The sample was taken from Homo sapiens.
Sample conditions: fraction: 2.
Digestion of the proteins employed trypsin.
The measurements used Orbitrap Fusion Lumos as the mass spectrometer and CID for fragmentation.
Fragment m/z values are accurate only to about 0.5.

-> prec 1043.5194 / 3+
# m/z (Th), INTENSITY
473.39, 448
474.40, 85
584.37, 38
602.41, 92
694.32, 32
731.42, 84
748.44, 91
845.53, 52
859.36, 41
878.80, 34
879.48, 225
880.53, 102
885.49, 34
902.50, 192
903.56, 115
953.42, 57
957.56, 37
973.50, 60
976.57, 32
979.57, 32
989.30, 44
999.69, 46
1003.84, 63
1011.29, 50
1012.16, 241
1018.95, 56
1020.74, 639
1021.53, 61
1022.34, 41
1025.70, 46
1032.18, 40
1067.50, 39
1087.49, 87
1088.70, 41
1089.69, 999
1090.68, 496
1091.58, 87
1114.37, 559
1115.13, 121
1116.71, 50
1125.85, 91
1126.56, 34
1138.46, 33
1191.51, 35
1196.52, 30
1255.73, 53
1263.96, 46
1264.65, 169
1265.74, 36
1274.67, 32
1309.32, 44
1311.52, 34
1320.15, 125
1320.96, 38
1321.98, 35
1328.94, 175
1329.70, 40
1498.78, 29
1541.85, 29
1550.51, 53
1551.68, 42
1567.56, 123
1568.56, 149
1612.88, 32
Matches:
* (tmt)-LLEYMPLPPEEAENGENAGNEEPK(tmt) | secure
Modified residues: a TMT 6/10/11-plex tag on the N-terminus and a TMT 6/10/11-plex tag on K24; Theoretical neutral mass: 3127.5425 Da; Share of listed intensity explained: 67%; Bonds covered: 14 of 23; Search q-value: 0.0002; Neutral mass: 3127.536 Da; Order not fixed by the main ion series: L1-Y4, P8-E11, N14-E16, P23-K24
Assignments: 1089.69 b7, 1020.74 y17++, 1114.37 b18++, 1090.68 b7 isotope, 473.39 y2, 879.48 b5, 902.50 y6, 1328.94 b22++, 903.56 y6 isotope, 880.53 b5 isotope, 602.41 y3, 748.44 b4, 1125.85 y19++, 1087.49 y8, 474.40 y2 isotope, 731.42 y4, 973.50 y7, 845.53 y5, 584.37 y3-H2O, 885.49 y6-NH3, 694.32 y11++, 1612.88 b12, 976.57 b6, 1541.85 b11